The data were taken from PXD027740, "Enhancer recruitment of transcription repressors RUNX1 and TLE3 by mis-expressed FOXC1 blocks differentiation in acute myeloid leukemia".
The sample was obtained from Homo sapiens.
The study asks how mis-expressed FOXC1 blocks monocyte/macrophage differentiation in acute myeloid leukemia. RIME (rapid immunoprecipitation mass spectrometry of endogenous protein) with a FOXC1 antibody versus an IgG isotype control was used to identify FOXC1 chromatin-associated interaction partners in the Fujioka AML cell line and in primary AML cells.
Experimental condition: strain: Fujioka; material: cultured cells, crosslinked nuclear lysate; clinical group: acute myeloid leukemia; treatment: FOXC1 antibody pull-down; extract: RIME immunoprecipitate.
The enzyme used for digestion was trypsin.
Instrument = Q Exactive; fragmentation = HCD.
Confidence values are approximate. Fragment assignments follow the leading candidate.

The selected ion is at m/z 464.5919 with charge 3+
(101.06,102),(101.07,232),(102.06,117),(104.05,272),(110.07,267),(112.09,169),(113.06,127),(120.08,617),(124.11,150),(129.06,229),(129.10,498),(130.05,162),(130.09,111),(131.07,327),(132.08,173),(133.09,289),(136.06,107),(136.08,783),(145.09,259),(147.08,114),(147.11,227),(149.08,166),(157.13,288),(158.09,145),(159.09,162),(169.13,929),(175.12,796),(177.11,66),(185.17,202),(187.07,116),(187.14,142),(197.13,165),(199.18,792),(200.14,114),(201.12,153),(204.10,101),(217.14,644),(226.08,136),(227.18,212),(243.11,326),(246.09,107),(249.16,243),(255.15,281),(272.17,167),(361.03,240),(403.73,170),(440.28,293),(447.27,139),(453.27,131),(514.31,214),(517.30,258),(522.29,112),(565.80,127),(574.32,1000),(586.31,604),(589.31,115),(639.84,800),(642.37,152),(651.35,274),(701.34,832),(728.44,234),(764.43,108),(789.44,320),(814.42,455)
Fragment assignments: 175.12 is y1 | 403.73 is y6^2+ | 453.27 is y7^2+ | 517.30 is y8^2+ | 574.32 is y9^2+ | 639.84 is y10^2+ | 158.09 is y1-NH3 | 514.31 is y4-NH3 | 642.37 is y5-NH3 | 789.44 is y6-NH3 | 565.80 is y9-NH3^2+ | 217.14 is a2 | 101.07 is immonium Q | 104.05 is immonium M | 112.09 is immonium R-NH3 | 120.08 is immonium F
Possible identities:
  IMNQVFQSLRR (confidence 99%)
Formula: C60H102N20O16S
Precursor mass error: +2.5 ppm
Bond coverage: 6 of 10
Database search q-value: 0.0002
Source protein: FK506-binding protein 15 (FKBP15, Q5T1M5)